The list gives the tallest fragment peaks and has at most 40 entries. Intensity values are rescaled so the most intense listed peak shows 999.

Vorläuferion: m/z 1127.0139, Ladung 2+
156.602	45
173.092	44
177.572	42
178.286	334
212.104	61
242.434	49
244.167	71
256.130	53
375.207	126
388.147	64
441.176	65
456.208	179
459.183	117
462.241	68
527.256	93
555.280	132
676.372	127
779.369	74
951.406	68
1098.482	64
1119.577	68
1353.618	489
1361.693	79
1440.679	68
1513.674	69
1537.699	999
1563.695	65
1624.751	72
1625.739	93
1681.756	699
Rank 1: ATGNDIGSPSPSAFC(+57.02)DLTSPMK [0.90]
Modifications: carbamidomethylation on C15 | Formula: C94H149N25O35S2 | Calculated monoisotopic mass: 2252.0089 Da | Measured neutral mass: 2252.013 Da | Order not fixed by the main ion series: A1-T2, G3-D5, P9-S10, P11-A13, F14-D16, L17-T18, P20-K22
Identified fragments:
156.602	45 ?
173.092	44 b2+
177.572	42 ?
178.286	334 ?
212.104	61 b3-H2O+
242.434	49 ?
244.167	71 ?
256.130	53 PSA internal
375.207	126 y3+
388.147	64 TGND internal
441.176	65 b5-H2O+
456.208	179 ?
459.183	117 b5+
462.241	68 y4+
527.256	93 ?
555.280	132 ?
676.372	127 y6+
779.369	74 ?
951.406	68 ?
1098.482	64 y9+
1119.577	68 ?
1353.618	489 y12+
1361.693	79 ?
1440.679	68 ?
1513.674	69 ?
1537.699	999 y14+
1563.695	65 ?
1624.751	72 y15+
1625.739	93 ?
1681.756	699 y16+

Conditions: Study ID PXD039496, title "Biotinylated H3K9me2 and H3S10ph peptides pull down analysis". Species sampled: Mus musculus. Mouse spermatogonial stem cells were differentiated in vitro for 48 h by co-culture with testicular somatic cells, and lysates were used for pull-down with biotinylated histone H3 peptides. Unmodified H3, H3K9me2 and H3S10ph peptide baits (three replicates each) were compared to identify modification-specific binding proteins. Conditions of this sample: strain: EGFP-SSC cell line; material: spermatogonial stem cell lysate; treatment: H3K9me2 peptide bait; time: 48 h differentiation co-culture; extract: biotin-streptavidin peptide pull-down, on-bead digest. Enzymatic digestion was performed using trypsin. Acquired on Orbitrap Fusion Lumos. Charge deconvolution was applied to those fragments whose charge was readable.